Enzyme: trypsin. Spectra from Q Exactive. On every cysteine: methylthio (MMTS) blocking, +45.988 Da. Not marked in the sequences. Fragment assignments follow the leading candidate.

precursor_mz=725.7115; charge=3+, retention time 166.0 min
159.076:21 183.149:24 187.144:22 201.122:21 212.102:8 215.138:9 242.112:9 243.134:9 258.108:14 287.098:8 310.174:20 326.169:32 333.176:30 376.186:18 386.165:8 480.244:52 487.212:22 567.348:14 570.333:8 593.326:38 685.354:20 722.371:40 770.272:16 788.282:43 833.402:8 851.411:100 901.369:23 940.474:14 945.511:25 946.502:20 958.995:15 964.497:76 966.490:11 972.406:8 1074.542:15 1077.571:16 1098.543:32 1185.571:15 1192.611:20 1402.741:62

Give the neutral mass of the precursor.
The neutral mass is 2174.113 Da, from (m/z − 1.00728) × 3.

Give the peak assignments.
y3 +GEK at 333.176; y4 +F at 480.244; y5 +I at 593.326; y6 +E at 722.371; y7 +E at 851.411; y8 +L at 964.497; y9 +I at 1077.571; y10 +D at 1192.611; y12 +PI at 1402.741; b2 +AS at 159.076; b11 at 1098.543; y7-H2O at 833.402; b3-H2O at 242.112; b10-NH3 at 966.490; int(LE-CO) at 215.138; int(LE) at 243.134; int(GDN) at 287.098; int(PID) at 326.169; int(GDNV) at 386.165

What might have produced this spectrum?
#1 ASTGDNVKPIDILEEIFGEK: almost certain, 99%

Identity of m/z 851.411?
The ion y7 accounts for m/z 851.411: the last 7 residues (EEIFGEK), charge 1+.

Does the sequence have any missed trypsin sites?
None were missed.

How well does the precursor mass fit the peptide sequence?
Error in ppm: +0.9 (calculated m/z 725.7108).

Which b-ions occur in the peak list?
b2 and b11.